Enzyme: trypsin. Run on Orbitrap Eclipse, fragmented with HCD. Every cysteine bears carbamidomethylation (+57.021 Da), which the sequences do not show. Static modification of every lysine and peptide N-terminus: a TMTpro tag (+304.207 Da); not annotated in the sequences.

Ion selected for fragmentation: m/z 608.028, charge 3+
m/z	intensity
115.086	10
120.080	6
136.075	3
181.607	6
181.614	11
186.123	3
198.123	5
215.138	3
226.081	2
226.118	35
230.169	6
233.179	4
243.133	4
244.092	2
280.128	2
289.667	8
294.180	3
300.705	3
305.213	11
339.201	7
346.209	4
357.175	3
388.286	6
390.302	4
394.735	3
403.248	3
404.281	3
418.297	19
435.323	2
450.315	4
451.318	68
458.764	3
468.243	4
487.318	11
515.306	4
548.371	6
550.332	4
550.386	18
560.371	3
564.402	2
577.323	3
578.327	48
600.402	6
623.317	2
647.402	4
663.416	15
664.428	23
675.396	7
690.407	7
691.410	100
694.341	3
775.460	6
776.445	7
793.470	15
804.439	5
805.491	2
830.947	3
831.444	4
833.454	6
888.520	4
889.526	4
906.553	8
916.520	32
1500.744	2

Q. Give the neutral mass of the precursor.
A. Subtract 1.00728 from the m/z and multiply the result by 3: 1821.062 Da.

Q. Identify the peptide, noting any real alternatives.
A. LCLPQIENVK (very strong, 99%)

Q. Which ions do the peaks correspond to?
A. y1 at 451.318 | y2 at 550.386 | y3 at 664.428 | y4 at 793.470 | y5 at 906.553 | b1 at 418.297 | b2 at 578.327 | b3 at 691.410 | b5 at 916.520 | y3-NH3 at 647.402 | y4-H2O at 775.460 | y4-NH3 at 776.445 | y5-NH3 at 889.526 | a1 at 390.302 | a2 at 550.332 | a3 at 663.416 | a5 at 888.520 | int PQ-CO at 198.123 | int IE-CO at 215.138 | int EN-H2O at 226.081 | int PQ at 226.118 | int IE at 243.133 | int EN at 244.092 | int LPQ at 339.201 | int IEN at 357.175 | int PQIE at 468.243 | whole tag at 305.213

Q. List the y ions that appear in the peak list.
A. y1, y2, y3, y4 and y5.

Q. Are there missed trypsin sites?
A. It has none.

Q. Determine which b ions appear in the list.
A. b1, b2, b3 and b5.

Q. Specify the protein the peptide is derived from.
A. Tumor necrosis factor receptor superfamily member 1A (TNFRSF1A, P19438), residues 194 to 203.